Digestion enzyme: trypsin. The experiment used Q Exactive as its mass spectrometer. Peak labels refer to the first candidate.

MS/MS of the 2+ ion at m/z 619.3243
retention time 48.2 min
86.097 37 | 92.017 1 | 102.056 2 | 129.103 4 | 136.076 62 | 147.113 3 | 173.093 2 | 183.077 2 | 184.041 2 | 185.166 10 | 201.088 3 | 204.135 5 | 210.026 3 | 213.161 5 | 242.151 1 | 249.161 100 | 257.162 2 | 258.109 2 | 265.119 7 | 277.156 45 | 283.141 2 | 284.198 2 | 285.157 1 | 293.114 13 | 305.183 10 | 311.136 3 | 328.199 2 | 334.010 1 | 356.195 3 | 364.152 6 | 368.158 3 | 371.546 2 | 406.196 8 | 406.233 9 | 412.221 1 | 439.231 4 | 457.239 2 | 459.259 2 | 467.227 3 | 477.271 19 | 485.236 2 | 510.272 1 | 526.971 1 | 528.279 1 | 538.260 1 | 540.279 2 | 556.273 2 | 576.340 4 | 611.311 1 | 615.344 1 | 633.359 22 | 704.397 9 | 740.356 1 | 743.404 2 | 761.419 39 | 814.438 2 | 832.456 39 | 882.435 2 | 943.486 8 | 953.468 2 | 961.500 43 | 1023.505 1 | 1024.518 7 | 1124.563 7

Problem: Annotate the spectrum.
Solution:
a2+ 249.161
immonium Y 136.076
b2+ 277.156
y11+ 961.500
y10+ 832.456
y9+ 761.419
immonium L/I 86.097
y7+ 633.359
y5+ 477.271
YE internal 293.114
y3+ 305.183
y4+ 406.233
y8+ 704.397
y11-H2O+ 943.486
b3+ 406.196
y12+ 1124.563
YE-CO internal 265.119
YEA internal 364.152
y2+ 204.135
y6+ 576.340
y1-H2O+ 129.103
y1+ 147.113
EA internal 201.088
AT internal 173.093
immonium E 102.056
y10-H2O+ 814.438
y9-H2O+ 743.404
y5-H2O+ 459.259
EA-H2O internal 183.077
EAG internal 258.109
GAGV internal 285.157
y7-H2O+ 615.344

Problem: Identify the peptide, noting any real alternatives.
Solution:
1. LYEAGAGVATTGK, 0.99